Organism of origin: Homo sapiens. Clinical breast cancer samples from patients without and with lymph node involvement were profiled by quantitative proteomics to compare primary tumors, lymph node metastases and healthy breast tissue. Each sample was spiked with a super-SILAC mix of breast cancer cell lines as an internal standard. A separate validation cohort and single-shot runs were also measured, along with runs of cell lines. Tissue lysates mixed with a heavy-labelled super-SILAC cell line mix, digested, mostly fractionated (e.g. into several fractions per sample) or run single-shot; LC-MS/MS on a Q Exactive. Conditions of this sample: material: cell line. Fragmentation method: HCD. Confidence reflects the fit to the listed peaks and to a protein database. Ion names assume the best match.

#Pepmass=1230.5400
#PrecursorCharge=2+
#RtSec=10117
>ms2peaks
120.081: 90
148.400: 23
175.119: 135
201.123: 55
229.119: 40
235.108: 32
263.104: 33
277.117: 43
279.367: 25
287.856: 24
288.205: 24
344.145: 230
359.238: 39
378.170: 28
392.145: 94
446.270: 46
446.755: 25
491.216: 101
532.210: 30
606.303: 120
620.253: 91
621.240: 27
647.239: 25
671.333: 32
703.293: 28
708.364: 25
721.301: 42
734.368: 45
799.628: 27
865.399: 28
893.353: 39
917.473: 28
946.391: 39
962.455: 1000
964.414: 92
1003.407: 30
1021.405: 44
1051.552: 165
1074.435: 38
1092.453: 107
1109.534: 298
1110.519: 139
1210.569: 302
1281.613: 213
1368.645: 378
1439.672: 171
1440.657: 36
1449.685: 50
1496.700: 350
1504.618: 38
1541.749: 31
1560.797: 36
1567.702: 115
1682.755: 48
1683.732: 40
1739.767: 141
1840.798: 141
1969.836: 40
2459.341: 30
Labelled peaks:
120.081,immonium F
175.119,y(1)+
201.123,a(2)+
229.119,b(2)+
235.108,int DF-CO
263.104,int DF
277.117,int FE
288.205,y(2)+
344.145,b(3)+
359.238,y(3)+
392.145,int DFE
446.270,y(4)+
491.216,b(4)+
606.303,y(5)+
620.253,b(5)+
703.293,b(6)-H2O+
721.301,b(6)+
734.368,y(6)+
865.399,y(7)+
893.353,b(8)+
946.391,b(9)-H2O+
962.455,y(8)+
1003.407,b(10)-H2O+
1021.405,b(10)+
1074.435,b(11)-H2O+
1092.453,b(11)+
1109.534,y(9)+
1210.569,y(10)+
1281.613,y(11)+
1368.645,y(12)+
1439.672,y(13)+
1496.700,y(14)+
1682.755,y(16)+
1739.767,y(17)+
1840.798,y(18)+
1969.836,y(19)+
Candidate: DLDFETGDAGASATFPMQC(cam)SALR
ID confidence: confident
Modified residues: carbamidomethylation on C19
Explained intensity: 81%
Precursor neutral mass: 2459.065 Da